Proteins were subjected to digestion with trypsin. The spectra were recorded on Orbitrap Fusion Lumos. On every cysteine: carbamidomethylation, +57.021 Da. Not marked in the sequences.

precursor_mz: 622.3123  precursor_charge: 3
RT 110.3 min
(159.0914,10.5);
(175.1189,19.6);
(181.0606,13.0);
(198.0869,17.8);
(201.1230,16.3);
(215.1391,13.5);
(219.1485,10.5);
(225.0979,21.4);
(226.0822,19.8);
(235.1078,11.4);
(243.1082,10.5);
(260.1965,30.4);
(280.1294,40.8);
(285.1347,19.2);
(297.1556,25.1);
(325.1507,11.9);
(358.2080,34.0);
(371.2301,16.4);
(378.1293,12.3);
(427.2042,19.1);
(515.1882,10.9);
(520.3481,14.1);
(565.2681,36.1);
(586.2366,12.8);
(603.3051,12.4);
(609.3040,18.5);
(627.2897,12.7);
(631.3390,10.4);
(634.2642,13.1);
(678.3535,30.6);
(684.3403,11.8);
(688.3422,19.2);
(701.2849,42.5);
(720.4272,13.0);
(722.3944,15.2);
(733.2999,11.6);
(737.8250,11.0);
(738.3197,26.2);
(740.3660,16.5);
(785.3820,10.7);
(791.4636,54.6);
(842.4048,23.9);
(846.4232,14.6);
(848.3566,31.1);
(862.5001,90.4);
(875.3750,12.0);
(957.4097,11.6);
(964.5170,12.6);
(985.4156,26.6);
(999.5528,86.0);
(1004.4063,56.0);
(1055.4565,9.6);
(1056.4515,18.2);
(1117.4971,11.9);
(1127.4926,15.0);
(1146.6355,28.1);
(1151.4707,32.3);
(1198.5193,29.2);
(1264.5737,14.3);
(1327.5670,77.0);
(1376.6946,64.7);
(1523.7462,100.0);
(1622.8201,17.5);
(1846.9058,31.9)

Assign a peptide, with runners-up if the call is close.
QNVFDDFHAAAEFLIK
Probability: 99%

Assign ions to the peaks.
260.1965 = y2, 520.3481 = y4, 720.4272 = y6, 791.4636 = y7, 862.5001 = y8, 999.5528 = y9, 1146.6355 = y10, 1523.7462 = y13, 1622.8201 = y14, 243.1082 = b2, 225.0979 = b2-H2O, 226.0822 = b2-NH3, 325.1507 = b3-NH3, 701.2849 = b6-H2O, 848.3566 = b7-H2O, 985.4156 = b8-H2O, 1056.4515 = b9-H2O, 1127.4926 = b10-H2O, 1198.5193 = b11-H2O, 1327.5670 = b12-H2O, 737.8250 = b13-H2O++, 738.3197 = b13-NH3++, 285.1347 = int(FH), 378.1293 = int(FDD), 427.2042 = int(FHAA), 515.1882 = int(DDFH)

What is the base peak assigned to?
At m/z 1523.7462: y13, corresponding to the last 13 residues (FDDFHAAAEFLIK), charge 1+.

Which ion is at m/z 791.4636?
You are looking at y7 at m/z 791.4636, which corresponds to the last 7 residues (AAEFLIK), charge 1+.

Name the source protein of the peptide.
Prolyl endopeptidase (g.32894, A0A1B6ETJ8, Cuerna arida), residues 28 to 43.

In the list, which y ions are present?
y2, y4, y6, y7, y8, y9, y10, y13 and y14.